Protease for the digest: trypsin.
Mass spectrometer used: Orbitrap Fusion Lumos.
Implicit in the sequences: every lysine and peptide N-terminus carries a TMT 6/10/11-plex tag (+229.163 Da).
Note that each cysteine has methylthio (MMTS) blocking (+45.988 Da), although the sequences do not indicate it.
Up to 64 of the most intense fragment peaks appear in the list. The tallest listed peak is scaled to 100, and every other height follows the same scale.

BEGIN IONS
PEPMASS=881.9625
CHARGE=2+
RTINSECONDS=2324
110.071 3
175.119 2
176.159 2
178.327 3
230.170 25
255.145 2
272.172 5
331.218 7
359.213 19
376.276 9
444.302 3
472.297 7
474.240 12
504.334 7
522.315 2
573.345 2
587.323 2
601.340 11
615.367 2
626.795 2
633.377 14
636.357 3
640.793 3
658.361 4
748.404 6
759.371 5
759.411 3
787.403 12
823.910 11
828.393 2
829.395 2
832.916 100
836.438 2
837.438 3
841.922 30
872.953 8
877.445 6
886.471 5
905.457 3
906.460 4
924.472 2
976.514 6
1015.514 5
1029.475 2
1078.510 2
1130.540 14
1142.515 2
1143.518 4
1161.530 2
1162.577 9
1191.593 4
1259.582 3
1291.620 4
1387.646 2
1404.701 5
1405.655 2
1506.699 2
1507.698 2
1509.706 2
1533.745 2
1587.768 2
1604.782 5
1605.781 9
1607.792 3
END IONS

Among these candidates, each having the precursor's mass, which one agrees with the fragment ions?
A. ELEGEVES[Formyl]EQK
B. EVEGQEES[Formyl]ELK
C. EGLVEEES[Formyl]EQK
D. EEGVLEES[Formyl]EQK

A
For the b and y ions, the match counts are 19 for A, 5 for B, 12 for C and 12 for D.

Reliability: 90%
Annotated peaks:
- whole tag, 230.170
- a1, 331.218
- b1, 359.213
- y1, 376.276
- a2, 444.302
- b2, 472.297
- y2, 504.334
- a3, 573.345
- b3, 601.340
- y3-H2O, 615.367
- y3, 633.377
- b4, 658.361
- y4, 748.404
- a5, 759.411
- b5, 787.403
- prec-H2O^2, 872.953
- y5, 877.445
- b6, 886.471
- y6, 976.514
- b7, 1015.514
- b8, 1130.540
- y8, 1162.577
- b9, 1259.582
- y9, 1291.620
- b10, 1387.646
- y10, 1404.701